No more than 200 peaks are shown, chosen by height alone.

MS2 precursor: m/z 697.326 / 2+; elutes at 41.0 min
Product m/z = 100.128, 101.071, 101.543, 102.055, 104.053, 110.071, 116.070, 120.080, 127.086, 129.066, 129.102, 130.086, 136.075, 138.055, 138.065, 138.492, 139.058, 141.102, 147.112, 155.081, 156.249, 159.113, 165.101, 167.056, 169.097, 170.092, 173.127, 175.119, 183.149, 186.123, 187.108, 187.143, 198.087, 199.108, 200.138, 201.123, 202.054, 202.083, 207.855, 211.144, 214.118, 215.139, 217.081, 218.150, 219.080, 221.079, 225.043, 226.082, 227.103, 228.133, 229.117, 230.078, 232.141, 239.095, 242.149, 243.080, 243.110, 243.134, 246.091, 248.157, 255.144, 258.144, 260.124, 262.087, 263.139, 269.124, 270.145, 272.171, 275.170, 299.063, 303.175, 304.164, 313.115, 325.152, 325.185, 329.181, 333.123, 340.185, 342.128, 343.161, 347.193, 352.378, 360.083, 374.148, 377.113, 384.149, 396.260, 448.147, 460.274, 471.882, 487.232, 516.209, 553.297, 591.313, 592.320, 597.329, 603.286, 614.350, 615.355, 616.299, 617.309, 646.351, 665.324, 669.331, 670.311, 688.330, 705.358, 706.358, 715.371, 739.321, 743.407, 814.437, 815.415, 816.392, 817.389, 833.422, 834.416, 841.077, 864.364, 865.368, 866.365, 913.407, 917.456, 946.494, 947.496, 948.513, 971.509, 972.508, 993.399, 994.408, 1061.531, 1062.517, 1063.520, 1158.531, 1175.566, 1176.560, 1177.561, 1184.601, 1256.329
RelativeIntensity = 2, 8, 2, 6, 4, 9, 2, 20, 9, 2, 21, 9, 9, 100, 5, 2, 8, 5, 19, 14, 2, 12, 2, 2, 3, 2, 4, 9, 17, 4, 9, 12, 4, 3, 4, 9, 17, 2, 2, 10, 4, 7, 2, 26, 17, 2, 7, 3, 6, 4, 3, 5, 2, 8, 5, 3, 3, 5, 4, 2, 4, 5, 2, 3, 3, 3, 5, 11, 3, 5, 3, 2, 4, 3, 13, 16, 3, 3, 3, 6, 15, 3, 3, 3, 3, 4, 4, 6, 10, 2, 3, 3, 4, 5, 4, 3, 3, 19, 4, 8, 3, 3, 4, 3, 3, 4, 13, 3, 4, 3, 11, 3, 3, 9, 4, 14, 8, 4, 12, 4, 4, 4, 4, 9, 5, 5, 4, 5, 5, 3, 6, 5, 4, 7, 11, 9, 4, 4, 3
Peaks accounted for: y2+ at 218.150 | y1-H2O+ at 129.102 | y1+ at 147.112 | b2+ at 219.080 | y3-H2O+ at 329.181 | y3+ at 347.193 | b2-CH4SO+ at 155.081 | y7+ at 833.422 | y6+ at 705.358 | y10+ at 1175.566 | y4+ at 460.274 | y1-NH3+ at 130.086 | y2-NH3+ at 201.123 | y7-NH3+ at 816.392 | y10+ isotope at 1176.560 | y8+ at 946.494 | Q immonium at 101.071 | y10-NH3+ at 1158.531 | y9+ at 1061.531 | internal NDL at 343.161 | b4+ at 448.147 | E immonium at 102.055 | y8+ isotope at 947.496 | y5+ at 591.313 | y2-H2O+ at 200.138 | y10+ 2nd isotope at 1177.561 | parent-CH4SO++ at 665.324 | b4-CH4SO+ at 384.149 | M immonium at 104.053 | y7-NH3+ isotope at 817.389 | parent-H2O++ at 688.330 | internal QNM at 374.148 | internal M(+15.99)ND at 377.113 | y6+ isotope at 706.358 | y7-H2O+ at 815.415 | b3+ at 333.123 | internal LQNM at 487.232 | b3-CH4SO+ at 269.124
Proposed sequence: AM(+15.99)NDLQNMLEAK (prob. 0.99)
Formula: C56H96N16O21S2 | Monoisotopic mass: 1392.6377 Da | Matched intensity: 34% | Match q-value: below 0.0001 | Precursor neutral mass: 1392.637 Da | Order not shown by the fragments: A1-M2

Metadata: Biological source: Canis lupus familiaris. The sample: strain: MDCK; material: cells; genotype: FLAG-tagged ASK1 stable expression with tetracycline-inducible Scrib shRNA; extract: biotin switch, anti-FLAG immunoprecipitation of ASK1, trypsin digest. Digestion enzyme: trypsin. Recorded on Q Exactive.